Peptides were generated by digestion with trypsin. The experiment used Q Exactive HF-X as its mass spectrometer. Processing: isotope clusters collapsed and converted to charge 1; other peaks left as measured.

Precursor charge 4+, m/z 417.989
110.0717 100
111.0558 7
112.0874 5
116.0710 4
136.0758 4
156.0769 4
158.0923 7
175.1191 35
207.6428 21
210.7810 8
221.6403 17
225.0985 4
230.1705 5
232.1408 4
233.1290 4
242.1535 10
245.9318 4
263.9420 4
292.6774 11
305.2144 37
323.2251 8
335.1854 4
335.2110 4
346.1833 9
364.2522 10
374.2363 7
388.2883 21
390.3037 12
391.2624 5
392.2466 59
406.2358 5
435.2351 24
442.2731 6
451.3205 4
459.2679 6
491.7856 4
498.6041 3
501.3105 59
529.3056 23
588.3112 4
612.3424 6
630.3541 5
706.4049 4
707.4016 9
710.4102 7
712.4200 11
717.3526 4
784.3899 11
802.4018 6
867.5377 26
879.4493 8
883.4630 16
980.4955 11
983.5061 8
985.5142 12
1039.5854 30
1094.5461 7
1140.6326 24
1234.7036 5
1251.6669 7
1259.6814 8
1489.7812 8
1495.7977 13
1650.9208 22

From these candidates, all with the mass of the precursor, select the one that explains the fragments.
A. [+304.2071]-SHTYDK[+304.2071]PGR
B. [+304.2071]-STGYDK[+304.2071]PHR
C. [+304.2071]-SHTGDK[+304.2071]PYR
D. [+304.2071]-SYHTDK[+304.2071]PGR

C
b and y ions that find a matching peak: 7 for A, 2 for B, 11 for C and 3 for D.

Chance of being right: 99%
Interpreted peaks:
mz,ion
110.0717,Imm-H
112.0874,Imm-R-NH3
136.0758,Imm-Y
158.0923,y1-NH3
175.1191,y1
305.2144,whole tag
335.1854,b4-H2O++
364.2522,a1
392.2466,b1
435.2351,y3
491.7856,y5++
501.3105,a2
529.3056,b2
612.3424,b3-H2O
630.3541,b3
706.4049,int TGDK[+304.2071]
784.3899,b5-H2O
802.4018,b5
867.5377,y4
1039.5854,y6
1140.6326,y7
1234.7036,b6
1259.6814,y8-H2O